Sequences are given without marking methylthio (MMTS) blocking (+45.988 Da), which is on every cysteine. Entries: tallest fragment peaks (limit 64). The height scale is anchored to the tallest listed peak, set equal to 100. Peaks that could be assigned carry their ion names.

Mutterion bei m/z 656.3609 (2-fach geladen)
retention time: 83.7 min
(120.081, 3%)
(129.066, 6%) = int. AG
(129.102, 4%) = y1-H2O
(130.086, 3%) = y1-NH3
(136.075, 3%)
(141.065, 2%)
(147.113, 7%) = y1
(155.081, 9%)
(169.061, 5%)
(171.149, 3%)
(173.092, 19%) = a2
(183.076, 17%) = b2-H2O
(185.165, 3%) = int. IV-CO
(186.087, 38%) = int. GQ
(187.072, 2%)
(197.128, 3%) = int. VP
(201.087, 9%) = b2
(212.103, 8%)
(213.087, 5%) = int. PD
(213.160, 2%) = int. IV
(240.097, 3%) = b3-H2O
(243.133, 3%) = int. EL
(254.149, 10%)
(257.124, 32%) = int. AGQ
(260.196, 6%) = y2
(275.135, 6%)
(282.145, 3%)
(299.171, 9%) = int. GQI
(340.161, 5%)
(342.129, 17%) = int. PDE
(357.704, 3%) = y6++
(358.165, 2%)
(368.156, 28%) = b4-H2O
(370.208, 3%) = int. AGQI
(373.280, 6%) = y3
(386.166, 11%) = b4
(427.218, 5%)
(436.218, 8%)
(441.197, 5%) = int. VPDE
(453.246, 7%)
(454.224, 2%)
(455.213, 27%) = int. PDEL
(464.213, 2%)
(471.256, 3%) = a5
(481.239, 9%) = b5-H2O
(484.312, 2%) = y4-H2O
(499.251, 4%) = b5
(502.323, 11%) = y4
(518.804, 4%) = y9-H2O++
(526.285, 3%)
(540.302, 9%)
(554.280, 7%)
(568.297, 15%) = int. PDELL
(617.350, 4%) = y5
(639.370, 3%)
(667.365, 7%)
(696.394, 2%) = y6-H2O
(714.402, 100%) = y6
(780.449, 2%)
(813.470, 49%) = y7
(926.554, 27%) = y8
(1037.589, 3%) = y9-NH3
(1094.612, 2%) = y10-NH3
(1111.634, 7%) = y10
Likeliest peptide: EAGQIVPDELLK
Confidence: almost certain, 99%
Close rivals: none
Mods: none | Explained intensity: 82% | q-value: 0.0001 | Measured neutral mass: 1310.707 Da | Residues whose order the peaks leave open: E1-A2, G3-Q4

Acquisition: The sample comes from Marchantia polymorpha. Digestion was done with trypsin. MS instrument: Orbitrap Exploris 480 | fragmentation: HCD.